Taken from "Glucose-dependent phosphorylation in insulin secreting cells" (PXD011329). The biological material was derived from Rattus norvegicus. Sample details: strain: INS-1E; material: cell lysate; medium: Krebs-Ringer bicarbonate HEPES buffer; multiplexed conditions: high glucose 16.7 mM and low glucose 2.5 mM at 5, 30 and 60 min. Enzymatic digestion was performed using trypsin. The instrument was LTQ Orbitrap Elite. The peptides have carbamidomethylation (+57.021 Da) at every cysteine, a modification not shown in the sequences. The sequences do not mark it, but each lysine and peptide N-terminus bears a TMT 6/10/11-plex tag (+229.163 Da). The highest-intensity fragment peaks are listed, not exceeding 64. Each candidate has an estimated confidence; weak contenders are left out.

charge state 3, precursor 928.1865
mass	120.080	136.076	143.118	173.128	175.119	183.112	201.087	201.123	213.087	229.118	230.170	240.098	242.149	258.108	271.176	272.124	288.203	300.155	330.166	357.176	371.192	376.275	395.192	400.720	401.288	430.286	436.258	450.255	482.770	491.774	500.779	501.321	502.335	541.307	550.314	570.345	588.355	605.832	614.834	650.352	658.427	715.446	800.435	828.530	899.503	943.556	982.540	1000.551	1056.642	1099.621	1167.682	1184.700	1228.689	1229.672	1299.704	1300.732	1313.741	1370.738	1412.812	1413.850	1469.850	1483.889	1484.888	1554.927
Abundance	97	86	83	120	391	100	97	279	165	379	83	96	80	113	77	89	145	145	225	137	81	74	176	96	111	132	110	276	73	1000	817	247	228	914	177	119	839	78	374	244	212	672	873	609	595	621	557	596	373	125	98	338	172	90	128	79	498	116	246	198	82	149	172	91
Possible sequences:
  TVASPDVTVEAAVEQIDIGGVTLLR | very high
Modifications: only the fixed ones
Elemental formula: C119[13C]4H209N30[15N]O41
Calculated monoisotopic mass: 2781.5327 Da
Mass error: +1.8 ppm
Backbone bonds with an ion: 20 of 24
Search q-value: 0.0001
Protein match: Bifunctional purine biosynthesis protein ATIC (Atic, O35567)
Ion assignments: b6 = 800.435; b4 = 588.355; y7 = 715.446; y9 = 943.556; y8 = 828.530; b8 = 1000.551; b7 = 899.503; b8-H2O = 982.540; y12 = 1313.741; y1 = 175.119; VE internal = 229.118; y10 = 1056.642; y11 = 1184.700; VT internal = 201.123; b3 = 501.321; y13 = 1412.812; y4 = 502.335; TVE internal = 330.166; y6 = 658.427; PD internal = 213.087; y2 = 288.203; VEA internal = 300.155; VEQ internal = 357.176; b2 = 430.286; b11 = 1299.704; b9 = 1099.621; VT-CO internal = 173.128; b4-H2O = 570.345; b12 = 1370.738; EQ internal = 258.108; y3 = 401.288; VT-H2O internal = 183.112; y11-NH3 = 1167.682; EA internal = 201.087; EQ-H2O internal = 240.098; EAA internal = 272.124; intact tag = 230.170; EQI internal = 371.192; QI internal = 242.149; y2-NH3 = 271.176